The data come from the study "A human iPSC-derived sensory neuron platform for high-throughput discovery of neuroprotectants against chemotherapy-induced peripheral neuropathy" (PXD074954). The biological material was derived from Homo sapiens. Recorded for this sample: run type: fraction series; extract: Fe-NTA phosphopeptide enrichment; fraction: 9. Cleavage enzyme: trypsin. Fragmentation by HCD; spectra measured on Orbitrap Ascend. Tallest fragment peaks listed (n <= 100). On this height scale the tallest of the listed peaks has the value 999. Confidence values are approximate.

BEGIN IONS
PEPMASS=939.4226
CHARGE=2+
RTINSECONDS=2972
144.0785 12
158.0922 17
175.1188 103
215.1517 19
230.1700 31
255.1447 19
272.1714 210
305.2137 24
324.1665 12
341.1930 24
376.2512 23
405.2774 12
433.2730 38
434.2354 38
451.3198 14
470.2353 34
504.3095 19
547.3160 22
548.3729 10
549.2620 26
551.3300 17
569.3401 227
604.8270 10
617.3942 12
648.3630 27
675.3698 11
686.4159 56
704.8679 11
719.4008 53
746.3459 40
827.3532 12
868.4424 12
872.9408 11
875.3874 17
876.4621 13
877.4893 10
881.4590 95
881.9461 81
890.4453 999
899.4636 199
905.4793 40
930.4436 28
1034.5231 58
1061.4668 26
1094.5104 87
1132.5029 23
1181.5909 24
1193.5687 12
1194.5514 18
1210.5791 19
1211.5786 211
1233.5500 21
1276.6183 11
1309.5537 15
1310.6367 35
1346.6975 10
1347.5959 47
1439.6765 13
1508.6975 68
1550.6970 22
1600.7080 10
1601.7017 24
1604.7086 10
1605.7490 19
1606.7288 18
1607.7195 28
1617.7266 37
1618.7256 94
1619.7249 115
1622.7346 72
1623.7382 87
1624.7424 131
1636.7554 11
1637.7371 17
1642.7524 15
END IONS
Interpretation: (+304.21)-QNTAWEFEES(+79.97)PR, very strong
Monoisotopic mass: 1876.8317 Da | Error: -0.6 ppm | Explained intensity: 25% | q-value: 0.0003 | Taxon: Homo sapiens | Residues whose order the peaks leave open: none
Ions assigned: 175.1188 = y1; 272.1714 = y2; 433.2730 = b1; 547.3160 = b2; 648.3630 = b3; 719.4008 = b4; 905.4793 = b5; 1034.5231 = b6; 1181.5909 = b7; 1310.6367 = b8; 1439.6765 = b9; 158.0922 = y1-NH3; 255.1447 = y2-NH3; 341.1930 = y3-H3PO4; 470.2353 = y4-H3PO4; 746.3459 = y6-H3PO4; 875.3874 = y7-H3PO4; 1061.4668 = y8-H3PO4; 1132.5029 = y9-H3PO4; 1233.5500 = y10-H3PO4; 1347.5959 = y11-H3PO4; 1508.6975 = b10-H3PO4; 1605.7490 = b11-H3PO4; 405.2774 = a1; 877.4893 = a5; 305.2137 = cleaved tag